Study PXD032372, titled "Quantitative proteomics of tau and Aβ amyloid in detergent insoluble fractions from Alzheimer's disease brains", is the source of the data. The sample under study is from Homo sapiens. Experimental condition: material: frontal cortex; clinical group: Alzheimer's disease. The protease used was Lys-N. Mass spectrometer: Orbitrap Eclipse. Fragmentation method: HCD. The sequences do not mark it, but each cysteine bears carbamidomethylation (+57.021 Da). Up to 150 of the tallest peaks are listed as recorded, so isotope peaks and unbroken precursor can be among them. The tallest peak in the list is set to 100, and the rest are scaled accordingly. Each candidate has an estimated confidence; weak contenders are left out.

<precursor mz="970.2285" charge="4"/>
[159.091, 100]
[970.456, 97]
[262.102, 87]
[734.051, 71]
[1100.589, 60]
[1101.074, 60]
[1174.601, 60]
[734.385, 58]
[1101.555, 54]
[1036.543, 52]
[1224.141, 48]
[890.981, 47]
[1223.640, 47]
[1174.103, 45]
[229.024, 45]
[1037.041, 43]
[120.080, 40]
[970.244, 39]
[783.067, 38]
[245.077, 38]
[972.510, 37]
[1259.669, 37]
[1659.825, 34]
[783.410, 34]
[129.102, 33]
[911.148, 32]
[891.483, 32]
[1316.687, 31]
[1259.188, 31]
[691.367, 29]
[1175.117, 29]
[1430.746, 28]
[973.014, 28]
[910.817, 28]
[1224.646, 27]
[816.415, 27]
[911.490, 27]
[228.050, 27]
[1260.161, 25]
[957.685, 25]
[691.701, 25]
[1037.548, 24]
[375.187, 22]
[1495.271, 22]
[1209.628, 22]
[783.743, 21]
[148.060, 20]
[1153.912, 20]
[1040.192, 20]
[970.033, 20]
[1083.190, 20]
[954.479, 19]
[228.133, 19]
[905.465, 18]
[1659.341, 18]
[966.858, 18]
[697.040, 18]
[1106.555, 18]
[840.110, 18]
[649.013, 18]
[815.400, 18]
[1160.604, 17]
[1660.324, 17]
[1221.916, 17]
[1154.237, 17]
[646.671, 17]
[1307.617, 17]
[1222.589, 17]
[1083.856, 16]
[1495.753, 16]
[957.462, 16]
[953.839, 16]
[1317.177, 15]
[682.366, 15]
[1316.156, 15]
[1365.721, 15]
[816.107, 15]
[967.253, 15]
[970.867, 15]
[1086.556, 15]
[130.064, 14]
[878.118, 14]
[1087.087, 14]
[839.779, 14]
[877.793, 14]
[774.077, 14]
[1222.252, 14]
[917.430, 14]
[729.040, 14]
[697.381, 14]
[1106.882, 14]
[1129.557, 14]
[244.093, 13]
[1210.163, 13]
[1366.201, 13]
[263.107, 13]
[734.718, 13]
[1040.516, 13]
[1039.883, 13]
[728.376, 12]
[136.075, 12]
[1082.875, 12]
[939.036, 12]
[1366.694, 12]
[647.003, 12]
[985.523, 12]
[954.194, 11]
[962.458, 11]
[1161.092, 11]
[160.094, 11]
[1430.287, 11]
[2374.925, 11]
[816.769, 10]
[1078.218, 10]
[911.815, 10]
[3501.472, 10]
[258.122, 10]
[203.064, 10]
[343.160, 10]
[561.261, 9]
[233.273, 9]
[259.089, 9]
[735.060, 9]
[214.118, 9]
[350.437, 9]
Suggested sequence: KQLAAARGQRLEESLEYQQFVANVEEEEAWINE - high
Chemical formula: C169H261N47O58 | Monoisotopic mass: 3876.8919 Da | Precursor mass error: -1.8 ppm | Intensity explained: 49% | Bond coverage: 15 of 32 | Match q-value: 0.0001 | Source protein: Spectrin alpha chain, non-erythrocytic 1 (SPTAN1, Q13813) | Protein positions: 1856-1888 | Order taken from the database: K1-E16
Fragment matches: 159.091 (immonium W), 262.102 (y2), 734.051 (b19^3), 1100.589 (b19^2), 1174.601 (b20^2+i), 734.385 (b19^3+i), 1036.543 (b18^2), 1224.141 (b21^2+i), 890.981 (b16^2), 1223.640 (b21^2), 1174.103 (b20^2), 1037.041 (b18^2+i), 120.080 (b2-H2O^2), 783.067 (b20^3), 245.077 (y2-NH3), 972.510 (b17^2), 911.148 (b24^3+i), 891.483 (b16^2+i), 1259.188 (b22^2), 691.367 (b18^3), 973.014 (b17^2+i), 910.817 (b24^3), 1224.646 (b21^2+2i), 911.490 (b24^3+2i), 691.701 (b18^3+i), 1037.548 (b18^2+2i), 375.187 (y3), 148.060 (y1), 228.133 (int. IN), 1659.341 (b29^2), 1106.555 (b29^3), 840.110 (b22^3+i), 953.839 (b25^3), 1365.721 (b24^2), 816.107 (b21^3), 839.779 (b22^3), 877.793 (b23^3), 1106.882 (b29^3+i), 244.093 (y2-H2O), 263.107 (y2+i), 734.718 (b19^3+2i), 136.075 (immonium Y), 1082.875 (b28^3), 160.094 (immonium W+i), 258.122 (int. AW), 343.160 (int. NVE), 561.261 (y4), 214.118 (int. NV)